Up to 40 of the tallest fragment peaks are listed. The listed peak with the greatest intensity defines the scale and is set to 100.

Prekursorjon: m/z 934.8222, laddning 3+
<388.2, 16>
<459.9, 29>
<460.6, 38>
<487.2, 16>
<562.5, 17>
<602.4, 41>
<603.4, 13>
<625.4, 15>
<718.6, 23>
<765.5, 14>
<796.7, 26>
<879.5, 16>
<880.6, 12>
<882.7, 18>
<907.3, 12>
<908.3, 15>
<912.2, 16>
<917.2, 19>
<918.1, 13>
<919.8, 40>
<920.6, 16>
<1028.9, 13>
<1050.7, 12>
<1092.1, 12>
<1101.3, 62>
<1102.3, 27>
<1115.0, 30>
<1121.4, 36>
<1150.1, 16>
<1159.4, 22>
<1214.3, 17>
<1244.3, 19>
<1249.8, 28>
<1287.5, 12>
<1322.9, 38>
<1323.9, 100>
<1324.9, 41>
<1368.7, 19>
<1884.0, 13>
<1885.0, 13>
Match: [TMT6plex]-SAVDYNTC[Carbamidomethyl]AGVWSQDK[TMT6plex]WK[TMT6plex]
Confidence: 0.99
Lower-ranked matches: none in contention
Theoretical neutral mass: 2801.4415 Da; Precursor error: +1.2 ppm; Bond coverage: 12 of 17; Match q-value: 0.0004; Protein match: YTH domain-containing family protein 2 (YTHDF2, Q9Y5A9); Observed mass: 2801.445 Da
Marked peaks: 388.2 (b2) | 460.6 (y3^2) | 487.2 (b3) | 562.5 (y2) | 602.4 (b4) | 603.4 (b4 13C) | 625.4 (y6^2) | 718.6 (y7^2) | 765.5 (b5) | 796.7 (y9^2) | 879.5 (b6) | 912.2 (y11^2) | 919.8 (y3) | 1092.1 (y14-H2O^2) | 1101.3 (y14^2) | 1121.4 (b16^2) | 1214.3 (b17^2) | 1249.8 (y6) | 1884.0 (b15) | 1885.0 (b15 13C)

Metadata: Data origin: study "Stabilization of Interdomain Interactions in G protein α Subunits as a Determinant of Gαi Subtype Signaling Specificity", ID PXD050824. Sample origin: Homo sapiens. Protease used: trypsin. The measurements used Orbitrap Fusion as the mass spectrometer and CID for fragmentation. The fragment scans are low resolution (about ±0.5 m/z).